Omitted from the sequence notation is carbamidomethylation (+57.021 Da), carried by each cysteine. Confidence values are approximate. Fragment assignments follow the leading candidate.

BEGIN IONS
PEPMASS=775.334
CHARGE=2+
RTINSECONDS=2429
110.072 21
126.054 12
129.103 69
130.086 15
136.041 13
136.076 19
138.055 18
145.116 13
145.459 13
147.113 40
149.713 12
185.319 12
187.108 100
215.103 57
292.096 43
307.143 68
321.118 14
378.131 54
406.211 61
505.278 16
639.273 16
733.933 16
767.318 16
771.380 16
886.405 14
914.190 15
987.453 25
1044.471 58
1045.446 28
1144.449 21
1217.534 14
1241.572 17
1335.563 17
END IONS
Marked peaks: {"147.113": "y1", "307.143": "y2", "406.211": "y3", "505.278": "y4", "771.380": "y6", "886.405": "y7", "987.453": "y8", "1044.471": "y9", "1335.563": "y11", "215.103": "b2", "378.131": "b3", "1144.449": "b10", "129.103": "y1-H2O", "130.086": "y1-NH3", "187.108": "a2", "292.096": "int(M[+31.9898]Q)", "110.072": "imm H"}
Sequence: DVM[+31.9898]QGTDEHVVCK
Assignment confidence: 90%
Molecular formula: C61H100N18O25S2
Monoisotopic mass: 1548.6548 Da
Intensity explained: 74%
Bonds covered: 10 of 12
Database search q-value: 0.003
Protein: Immunoglobulin heavy constant mu (IGHM, P01871)
Observed mass: 1548.653 Da

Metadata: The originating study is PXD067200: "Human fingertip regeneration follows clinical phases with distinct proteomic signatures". Sampled organism(s): Homo sapiens. Sample details: material: wound fluid; clinical group: fingertip amputation wound; treatment: silicone finger cap. The peptides come from proteins digested with trypsin. Spectra from Q Exactive HF.